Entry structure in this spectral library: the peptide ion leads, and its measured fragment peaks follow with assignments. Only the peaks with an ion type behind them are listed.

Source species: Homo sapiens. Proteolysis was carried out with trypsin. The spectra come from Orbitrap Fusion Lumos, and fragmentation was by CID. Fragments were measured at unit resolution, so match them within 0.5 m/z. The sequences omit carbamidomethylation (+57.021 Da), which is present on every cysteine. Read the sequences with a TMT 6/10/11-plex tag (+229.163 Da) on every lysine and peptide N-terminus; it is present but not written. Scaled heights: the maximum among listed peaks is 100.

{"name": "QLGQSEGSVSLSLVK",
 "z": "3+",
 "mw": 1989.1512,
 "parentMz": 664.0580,
 "mz": [376.43, 377.42, 475.49, 476.49, 549.49, 558.47, 588.57, 593.06, 602.01, 649.62, 675.57, 676.57, 693.05, 702.06, 749.59, 758.60, 808.12, 875.67, 1115.68],
 "i": [29, 1, 72, 4, 10, 6, 9, 10, 6, 24, 12, 1, 30, 17, 100, 14, 61, 3, 4],
 "assignment": ["y(1)", "y(1) isotope", "y(2)", "y(2) isotope", "b(9)-H2O++", "b(9)++", "y(3)", "b(10)-H2O++", "b(10)++", "b(11)-H2O++", "y(4)", "y(4) isotope", "b(12)-H2O++", "b(12)++", "b(13)-H2O++", "b(13)++", "b(14)++", "y(6)", "b(9)"]}
Probability: 99%